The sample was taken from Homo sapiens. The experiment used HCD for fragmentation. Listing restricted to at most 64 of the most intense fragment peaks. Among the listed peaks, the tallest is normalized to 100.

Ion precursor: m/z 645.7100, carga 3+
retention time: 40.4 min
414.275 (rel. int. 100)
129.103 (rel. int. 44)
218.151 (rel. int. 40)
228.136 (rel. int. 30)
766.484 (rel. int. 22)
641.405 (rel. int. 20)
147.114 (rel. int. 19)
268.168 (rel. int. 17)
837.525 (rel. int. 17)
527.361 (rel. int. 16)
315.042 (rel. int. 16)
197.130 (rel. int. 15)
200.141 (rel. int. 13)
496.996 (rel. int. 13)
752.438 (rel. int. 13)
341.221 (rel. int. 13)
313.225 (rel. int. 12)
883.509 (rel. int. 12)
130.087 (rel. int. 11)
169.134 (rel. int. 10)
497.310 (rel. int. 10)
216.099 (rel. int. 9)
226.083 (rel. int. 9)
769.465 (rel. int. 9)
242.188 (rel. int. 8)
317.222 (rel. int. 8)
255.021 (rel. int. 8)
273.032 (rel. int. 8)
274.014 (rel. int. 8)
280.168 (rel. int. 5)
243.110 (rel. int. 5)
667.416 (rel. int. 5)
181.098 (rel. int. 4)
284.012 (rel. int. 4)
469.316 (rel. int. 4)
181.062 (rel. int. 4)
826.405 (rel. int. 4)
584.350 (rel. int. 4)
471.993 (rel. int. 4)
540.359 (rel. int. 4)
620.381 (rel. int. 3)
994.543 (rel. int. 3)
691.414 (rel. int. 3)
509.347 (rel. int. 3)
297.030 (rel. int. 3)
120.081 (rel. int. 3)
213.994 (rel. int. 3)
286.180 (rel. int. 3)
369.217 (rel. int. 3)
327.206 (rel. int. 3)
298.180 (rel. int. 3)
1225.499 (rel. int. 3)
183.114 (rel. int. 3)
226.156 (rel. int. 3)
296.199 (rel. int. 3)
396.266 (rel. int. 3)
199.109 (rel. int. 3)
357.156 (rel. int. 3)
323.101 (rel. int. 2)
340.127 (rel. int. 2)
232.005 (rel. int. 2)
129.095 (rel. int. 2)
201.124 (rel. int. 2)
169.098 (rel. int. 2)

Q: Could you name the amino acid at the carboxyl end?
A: Lysine, K.

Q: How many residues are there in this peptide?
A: Number of residues: 19.

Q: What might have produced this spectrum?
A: GGLLKPTVASQNQNLPVAK (firm)

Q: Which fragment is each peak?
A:
- y1-H2O, 129.10
- y1-NH3, 130.09
- y1, 147.11
- internal PV-CO, 169.13
- internal PT-H2O, 181.10
- internal PV, 197.13
- internal PT, 199.11
- a3, 200.14
- y2-NH3, 201.12
- internal SQ, 216.10
- y2, 218.15
- b5-H2O^2, 226.16
- b3, 228.14
- internal LK, 242.19
- internal QN, 243.11
- internal PVA, 268.17
- internal PTV-H2O, 280.17
- internal PTV, 298.18
- a4, 313.23
- y3, 317.22
- internal KPT, 327.21
- b4, 341.22
- internal NQN, 357.16
- internal PTVA, 369.22
- y4-H2O, 396.27
- y4, 414.28
- b5, 469.32
- y5, 527.36
- y6, 641.41
- b7, 667.42
- y7-NH3, 752.44
- b8, 766.48
- y7, 769.47
- b9, 837.53
- y8, 883.51
- y9-NH3, 994.54

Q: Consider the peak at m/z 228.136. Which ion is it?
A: m/z 228.136: b3, the first 3 residues (GGL), charge 1+.

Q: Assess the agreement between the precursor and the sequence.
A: The calculated value is m/z 645.7056, and the resulting error is +6.8 ppm.

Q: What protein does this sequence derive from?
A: Phosphatidylinositol-binding clathrin assembly protein (PICALM, Q13492), residues 511 to 529.

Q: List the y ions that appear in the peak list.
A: y1, y2, y3, y4, y5, y6, y7 and y8.